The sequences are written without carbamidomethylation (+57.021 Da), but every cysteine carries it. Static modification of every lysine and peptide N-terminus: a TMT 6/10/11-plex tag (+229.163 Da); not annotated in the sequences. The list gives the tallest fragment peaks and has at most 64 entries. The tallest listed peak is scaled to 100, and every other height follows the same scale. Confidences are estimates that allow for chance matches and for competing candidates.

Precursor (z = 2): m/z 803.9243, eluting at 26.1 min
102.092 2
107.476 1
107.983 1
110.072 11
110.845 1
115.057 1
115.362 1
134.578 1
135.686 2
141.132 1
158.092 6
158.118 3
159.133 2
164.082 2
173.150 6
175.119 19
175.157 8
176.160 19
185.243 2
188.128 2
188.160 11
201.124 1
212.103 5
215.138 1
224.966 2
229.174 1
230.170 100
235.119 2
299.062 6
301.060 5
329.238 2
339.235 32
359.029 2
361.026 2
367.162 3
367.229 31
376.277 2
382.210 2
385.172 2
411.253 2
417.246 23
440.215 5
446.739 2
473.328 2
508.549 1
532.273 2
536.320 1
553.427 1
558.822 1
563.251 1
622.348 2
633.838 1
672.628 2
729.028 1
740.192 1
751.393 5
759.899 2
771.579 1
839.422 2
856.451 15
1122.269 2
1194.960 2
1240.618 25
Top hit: HPASEPNLDLER [almost certain, 98%]
Modifications: only the fixed ones
Calculated mass: 1605.8314 Da
Bonds covered: 6 of 11
Protein match: Microtubule-actin cross-linking factor 1, isoforms 1/2/3/4 (Macf1, Q9QXZ0)
Protein positions: 1233-1244
Species: Mus musculus
Neutral mass: 1605.834 Da
Order not shown by the fragments: P2-S4, P6-L8, L10-E11
Peaks accounted for:
mz,ion
175.119,y(1) +R
417.246,y(3) +LE
532.273,y(4) +D
856.451,y(7) +PNL
1240.618,y(11)
367.229,b(1) +H
622.348,b(4) +PAS
751.393,b(5) +E
158.092,y(1)-NH3
839.422,y(7)-NH3
339.235,a(1)
212.103,int(PN)
385.172,int(PASE)
440.215,int(PNLD)
110.072,H immonium
230.170,whole tag

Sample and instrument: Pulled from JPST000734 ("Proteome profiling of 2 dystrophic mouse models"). Taxon: Mus musculus. Recorded for this sample: strain: C57BL/6 background; material: tibialis anterior muscle; health: mixed: healthy and Duchenne muscular dystrophy models; time: 16 weeks of age; multiplexed genotypes: wild type, mdx, mdx52 (3 mice each); fraction: IEF fraction 66. Cleaved with trypsin. Run on Q Exactive, fragmented with HCD.